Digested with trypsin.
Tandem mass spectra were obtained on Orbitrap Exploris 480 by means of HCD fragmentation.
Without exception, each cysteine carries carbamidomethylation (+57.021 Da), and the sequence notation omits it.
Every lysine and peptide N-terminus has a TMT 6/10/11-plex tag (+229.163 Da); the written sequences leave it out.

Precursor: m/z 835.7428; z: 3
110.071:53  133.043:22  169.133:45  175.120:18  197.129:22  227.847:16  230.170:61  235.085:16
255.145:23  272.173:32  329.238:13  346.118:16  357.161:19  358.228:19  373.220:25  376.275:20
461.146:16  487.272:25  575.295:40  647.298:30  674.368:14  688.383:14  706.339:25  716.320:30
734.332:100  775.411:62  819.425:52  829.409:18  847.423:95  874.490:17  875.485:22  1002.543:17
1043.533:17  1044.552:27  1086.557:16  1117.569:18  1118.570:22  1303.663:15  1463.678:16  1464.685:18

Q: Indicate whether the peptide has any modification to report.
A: No modification to report.

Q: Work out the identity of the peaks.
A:
734.332,b(4)
847.423,b(5)
775.411,y(7)
230.170,whole tag
819.425,a(5)
169.133,int. PV-CO
575.295,y(5)
272.173,y(2)
716.320,b(4)-H2O
647.298,b(3)
706.339,a(4)
373.220,y(3)
487.272,b(2)
255.145,y(2)-NH3
1118.570,y(10) isotope
197.129,int. PV
133.043,imm(C(cam))
358.228,b(1)
357.161,int. PVC
829.409,b(5)-H2O
175.120,y(1)
1117.569,y(10)
874.490,y(8)
1043.533,b(7)
1002.543,y(9)
461.146,int. CGQD
346.118,int. CGQ
674.368,y(6)

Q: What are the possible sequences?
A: QECSIPVCGQDQVTVAMTPR
How sure: very high
Next best: none in contention

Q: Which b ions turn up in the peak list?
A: b1, b2, b3, b4, b5 and b7.

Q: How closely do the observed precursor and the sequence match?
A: Expected m/z 835.7414; deviation +1.6 ppm.